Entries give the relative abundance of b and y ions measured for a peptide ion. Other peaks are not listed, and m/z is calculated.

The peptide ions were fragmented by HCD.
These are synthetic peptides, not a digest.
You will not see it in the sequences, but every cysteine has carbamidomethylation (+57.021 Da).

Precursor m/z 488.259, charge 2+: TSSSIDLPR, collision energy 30
175.12 , 5 "y1"
189.09 , 33 "b2"
272.17 , 16 "y2"
307.19 , 4 "y5^2"
385.26 , 33 "y3"
500.28 , 59 "y4"
613.37 , 29 "y5"
700.40 , 46 "y6"
787.43 , 100 "y7"
874.46 , 18 "y8"

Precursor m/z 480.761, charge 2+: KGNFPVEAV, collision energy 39
118.09 , 100 "y1"
186.12 , 3 "b2"
189.12 , 59 "y2"
272.65 , 10 "b5^2"
300.17 , 12 "b3"
318.17 , 2 "y3"
447.24 , 86 "b4"
544.29 , 17 "b5"
643.36 , 39 "b6"
772.40 , 30 "b7"
843.44 , 6 "b8"

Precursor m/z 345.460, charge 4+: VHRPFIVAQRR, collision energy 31
175.12 , 38 "y1"
237.13 , 6 "b2"
265.66 , 5 "y4^2"
315.20 , 15 "y5^2"
329.53 , 3 "y8^3"
371.74 , 9 "y6^2"
375.72 , 7 "b6^2"
381.57 , 20 "y9^3"
427.25 , 100 "y10^3"
445.27 , 8 "y7^2"
459.28 , 2 "y3"
493.80 , 33 "y8^2"
530.32 , 6 "y4"
629.38 , 3 "y5"

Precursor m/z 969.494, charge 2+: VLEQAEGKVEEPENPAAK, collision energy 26
386.24 , 100 "y4"
726.38 , 100 "y7"
855.42 , 50 "y8"
984.46 , 50 "y9"
1083.53 , 100 "y10"
1212.61 , 100 "b11"

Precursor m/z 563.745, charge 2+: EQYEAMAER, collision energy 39
175.12 , 62 "y1"
258.11 , 21 "b2"
304.16 , 11 "y2"
375.20 , 33 "y3"
421.17 , 2 "b3"
435.19 , 2 "y7^2"
506.24 , 46 "y4"
577.28 , 100 "y5"
706.32 , 58 "y6"
869.38 , 70 "y7"

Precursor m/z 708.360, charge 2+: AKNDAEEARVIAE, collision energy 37
200.14 , 59 "b2"
219.10 , 6 "y2"
314.18 , 22 "b3"
429.21 , 10 "b4"
494.26 , 2 "y9^2"
599.31 , 3 "b11^2"
658.39 , 14 "y6"
672.84 , 7 "y12^2"
916.47 , 4 "y8"
987.51 , 46 "y9"
1084.54 , 3 "b10"
1102.54 , 44 "y10"
1197.62 , 5 "b11"
1216.58 , 100 "y11"

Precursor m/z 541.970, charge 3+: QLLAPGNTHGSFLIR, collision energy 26
175.12 , 2 "y1"
242.15 , 5 "b2"
355.23 , 3 "b3"
415.24 , 2 "y7^2"
522.78 , 2 "y9^2"
551.29 , 5 "y10^2"
599.82 , 100 "y11^2"
635.34 , 23 "y12^2"
691.88 , 16 "y13^2"
748.42 , 1 "y14^2"
829.47 , 3 "y7"

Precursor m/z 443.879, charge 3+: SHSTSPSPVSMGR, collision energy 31
175.12 , 8 "y1"
225.10 , 27 "b2"
232.14 , 5 "y2"
299.14 , 4 "b6^2"
312.13 , 8 "b3"
323.67 , 35 "y6^2"
342.65 , 3 "b7^2"
363.18 , 9 "y3"
391.18 , 3 "b8^2"
413.18 , 4 "b4"
450.21 , 100 "y4"
500.21 , 45 "b5"
549.28 , 43 "y5"
646.33 , 76 "y6"
684.29 , 18 "b7"
733.37 , 7 "y7"

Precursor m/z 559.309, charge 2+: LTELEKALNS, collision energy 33
106.05 , 17 "y1"
215.14 , 100 "b2"
220.09 , 33 "y2"
333.18 , 4 "y3"
344.18 , 32 "b3"
387.72 , 2 "y7^2"
404.21 , 4 "y4"
452.24 , 2 "y8^2"
457.27 , 7 "b4"
502.77 , 5 "y9^2"
506.79 , 2 "b9^2"
532.31 , 34 "y5"
586.31 , 6 "b5"
661.35 , 48 "y6"
714.40 , 4 "b6"
774.44 , 56 "y7"
785.44 , 34 "b7"
898.52 , 15 "b8"
903.48 , 63 "y8"
1004.53 , 28 "y9"
1012.57 , 3 "b9"

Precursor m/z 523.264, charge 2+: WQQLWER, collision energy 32
175.12 , 22 "y1"
304.16 , 17 "y2"
315.15 , 21 "b2"
443.20 , 5 "b3"
490.24 , 28 "y3"
556.29 , 1 "b4"
603.32 , 33 "y4"
731.38 , 100 "y5"
859.44 , 39 "y6"

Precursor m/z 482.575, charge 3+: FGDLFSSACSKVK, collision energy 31
147.11 , 20 "y1"
205.10 , 28 "b2"
246.18 , 11 "y2"
311.17 , 8 "y5^2"
320.12 , 66 "b3"
346.69 , 7 "y6^2"
374.28 , 9 "y3"
390.21 , 11 "y7^2"
433.21 , 19 "b4"
433.72 , 17 "y8^2"
461.31 , 26 "y4"
507.26 , 37 "y9^2"
563.80 , 13 "y10^2"
580.28 , 6 "b5"
621.34 , 56 "y5"
649.82 , 28 "y12^2"
692.38 , 38 "y6"
779.41 , 53 "y7"
866.44 , 100 "y8"
1013.51 , 34 "y9"
1126.59 , 1 "y10"

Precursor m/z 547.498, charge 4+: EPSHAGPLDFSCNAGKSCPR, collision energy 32
175.12 , 4 "y1"
227.10 , 2 "b2"
272.17 , 11 "y2"
388.20 , 5 "y7^2"
428.53 , 5 "y11^3"
432.20 , 7 "y3"
445.22 , 13 "y8^2"
519.23 , 31 "y4"
525.23 , 38 "y9^2"
536.91 , 4 "y14^3"
568.75 , 100 "y10^2"
569.76 , 18 "b11^2"
579.25 , 4 "b6"
642.28 , 62 "y11^2"
647.33 , 7 "y5"
654.30 , 4 "y18^3"
699.80 , 85 "y12^2"
704.35 , 33 "y6"
756.34 , 16 "y13^2"
775.39 , 16 "y7"
889.43 , 16 "y8"
1049.46 , 5 "y9"
1136.49 , 5 "y10"

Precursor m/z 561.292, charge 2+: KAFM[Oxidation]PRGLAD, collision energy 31
134.04 , 8 "y1"
200.14 , 29 "b2"
205.08 , 15 "y2"
347.21 , 13 "b3"
374.20 , 3 "b6^2"
375.19 , 2 "y4"
459.25 , 18 "b8^2"
461.73 , 15 "y8^2"
494.24 , 10 "b4"
494.77 , 50 "b9^2"
531.29 , 3 "y5"
628.34 , 82 "y6"
775.38 , 37 "y7"
917.50 , 5 "b8"
922.45 , 87 "y8"
993.48 , 100 "y9"

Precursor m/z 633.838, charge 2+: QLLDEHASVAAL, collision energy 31
132.10 , 96 "y1"
203.14 , 100 "y2"
242.15 , 42 "b2"
274.18 , 18 "y3"
355.23 , 13 "b3"
447.72 , 24 "b8^2"
497.25 , 20 "b9^2"
532.77 , 10 "b10^2"
807.40 , 14 "b7"
894.43 , 40 "b8"
912.44 , 13 "y9"
993.50 , 12 "b9"
1025.53 , 23 "y10"
1064.54 , 35 "b10"
1135.57 , 17 "b11"